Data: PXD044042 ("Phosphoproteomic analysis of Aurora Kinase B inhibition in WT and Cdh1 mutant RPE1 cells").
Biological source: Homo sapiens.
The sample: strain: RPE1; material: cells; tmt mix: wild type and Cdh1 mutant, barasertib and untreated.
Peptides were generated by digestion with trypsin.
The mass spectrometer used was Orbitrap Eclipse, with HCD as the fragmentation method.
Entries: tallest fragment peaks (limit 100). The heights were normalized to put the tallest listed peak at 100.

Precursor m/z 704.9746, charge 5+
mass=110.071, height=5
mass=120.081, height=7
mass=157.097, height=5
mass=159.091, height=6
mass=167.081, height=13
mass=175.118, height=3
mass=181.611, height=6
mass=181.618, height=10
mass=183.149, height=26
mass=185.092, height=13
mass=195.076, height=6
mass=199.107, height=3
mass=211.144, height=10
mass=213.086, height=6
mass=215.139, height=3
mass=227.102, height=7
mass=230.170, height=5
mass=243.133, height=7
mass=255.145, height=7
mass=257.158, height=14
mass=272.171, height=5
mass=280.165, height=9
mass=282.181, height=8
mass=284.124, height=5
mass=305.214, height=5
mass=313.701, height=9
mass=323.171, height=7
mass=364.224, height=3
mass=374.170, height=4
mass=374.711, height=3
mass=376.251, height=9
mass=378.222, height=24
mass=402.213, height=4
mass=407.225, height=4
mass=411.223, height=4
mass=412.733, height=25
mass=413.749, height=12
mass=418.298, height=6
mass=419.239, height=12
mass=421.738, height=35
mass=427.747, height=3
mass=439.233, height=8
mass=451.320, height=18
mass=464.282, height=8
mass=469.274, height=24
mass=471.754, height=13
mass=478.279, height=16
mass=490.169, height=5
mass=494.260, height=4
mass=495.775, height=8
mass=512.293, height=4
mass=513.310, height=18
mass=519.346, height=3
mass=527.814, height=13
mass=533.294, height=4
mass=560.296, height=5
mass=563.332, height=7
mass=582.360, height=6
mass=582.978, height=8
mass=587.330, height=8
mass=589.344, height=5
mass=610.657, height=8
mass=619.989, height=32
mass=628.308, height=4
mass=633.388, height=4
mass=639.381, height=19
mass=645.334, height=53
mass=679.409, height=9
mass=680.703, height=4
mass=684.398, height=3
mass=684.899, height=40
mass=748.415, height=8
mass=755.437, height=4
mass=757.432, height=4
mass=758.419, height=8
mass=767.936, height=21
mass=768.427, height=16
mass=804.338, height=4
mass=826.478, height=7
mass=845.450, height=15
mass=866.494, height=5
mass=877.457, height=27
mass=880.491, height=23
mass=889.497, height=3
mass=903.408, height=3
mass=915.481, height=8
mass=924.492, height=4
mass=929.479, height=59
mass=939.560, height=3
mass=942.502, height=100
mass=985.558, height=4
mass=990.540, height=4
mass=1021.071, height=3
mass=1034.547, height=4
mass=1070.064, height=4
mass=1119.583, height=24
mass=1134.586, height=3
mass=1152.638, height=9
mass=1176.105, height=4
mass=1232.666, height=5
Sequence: [TMTpro]-AHLESLVASRPS[Phospho]PQPLAETPIPSLPEFPR (98%)
PTMs: a TMTpro tag on the N-terminus and phosphorylation on S12; Calculated mass: 3519.8452 Da; Protein's organism: Homo sapiens; Precursor neutral mass: 3519.837 Da; Order not shown by the fragments: S9-R10, P11-Q14, P15-L16, P20-I21, P25-E26
Interpreted peaks:
110.071: immonium H
120.081: immonium F
157.097: int PS-CO
167.081: int PS-H2O
175.118: y1
183.149: int PL-CO
185.092: int PS
199.107: int TP
211.144: int PL
215.139: int LE-CO
227.102: int PE
243.133: int LE
255.145: y2-NH3
257.158: b2++
272.171: y2
282.181: int PLA
305.214: intact tag
313.701: b3++
323.171: y5++
374.170: int PEF
376.251: b1
378.222: b4++
402.213: y3-NH3
411.223: int PLAE
412.733: b5-H2O++
419.239: y3
421.738: b5++
469.274: b6-H2O++
471.754: y8++
478.279: b6++
490.169: int PS[Phospho]PQ
513.310: b2
527.814: b7++
563.332: b8++
619.989: b14+++
628.308: y5-NH3
645.334: y5
684.899: b10++
755.437: b4
758.419: y6
767.936: b12-H3PO4++
845.450: y7
880.491: b14-H3PO4++
924.492: y8-H2O
929.479: b14++
942.502: y8
985.558: b16-H3PO4++
1021.071: b17-H3PO4++
1034.547: b16++
1070.064: b17++
1134.586: b18++
1152.638: y10
1176.105: b19-H2O++